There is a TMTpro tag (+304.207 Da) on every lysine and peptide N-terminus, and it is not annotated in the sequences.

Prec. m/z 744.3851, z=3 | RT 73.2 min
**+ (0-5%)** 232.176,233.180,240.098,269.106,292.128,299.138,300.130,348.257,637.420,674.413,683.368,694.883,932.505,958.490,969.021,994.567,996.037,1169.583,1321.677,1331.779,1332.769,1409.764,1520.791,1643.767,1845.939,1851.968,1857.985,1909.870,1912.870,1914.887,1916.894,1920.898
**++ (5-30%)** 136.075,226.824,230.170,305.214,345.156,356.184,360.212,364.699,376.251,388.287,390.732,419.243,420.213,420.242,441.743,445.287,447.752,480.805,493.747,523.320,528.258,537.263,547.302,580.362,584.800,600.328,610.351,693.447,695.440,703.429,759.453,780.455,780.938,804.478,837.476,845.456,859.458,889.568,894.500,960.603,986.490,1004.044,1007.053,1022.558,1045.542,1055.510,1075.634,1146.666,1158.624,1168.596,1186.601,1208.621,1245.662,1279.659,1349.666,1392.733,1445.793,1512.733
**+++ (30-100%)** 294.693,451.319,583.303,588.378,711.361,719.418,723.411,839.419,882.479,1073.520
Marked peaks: 451.319 -> y1; 588.378 -> y2; 294.693 -> y2^2; 719.418 -> y3; 360.212 -> y3^2; 882.479 -> y4; 441.743 -> y4^2; 1045.542 -> y5; 1158.624 -> y6; 1245.662 -> y7; 1392.733 -> y8; 1520.791 -> y9; 420.242 -> b1; 583.303 -> b2; 711.361 -> b3; 839.419 -> b4; 986.490 -> b5; 1073.520 -> b6; 1186.601 -> b7; 1349.666 -> b8; 1512.733 -> b9; 1643.767 -> b10; 1055.510 -> b6-H2O; 1168.596 -> b7-H2O; 1169.583 -> b7-NH3; 683.368 -> a3; 958.490 -> a5; 1321.677 -> a8; 269.106 -> int MH; 292.128 -> int YQ; 136.075 -> immonium Y; 305.214 -> cleaved tag
Hits:
* DYQQFSLYYMHK, confident, 99%
Modified residues: only the fixed ones
Formula: C92[13C]14H153N19[15N]4O27S
Intensity explained: 50%
Observed mass: 2230.133 Da

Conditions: Digested with trypsin. Source instrument: Orbitrap Fusion Lumos.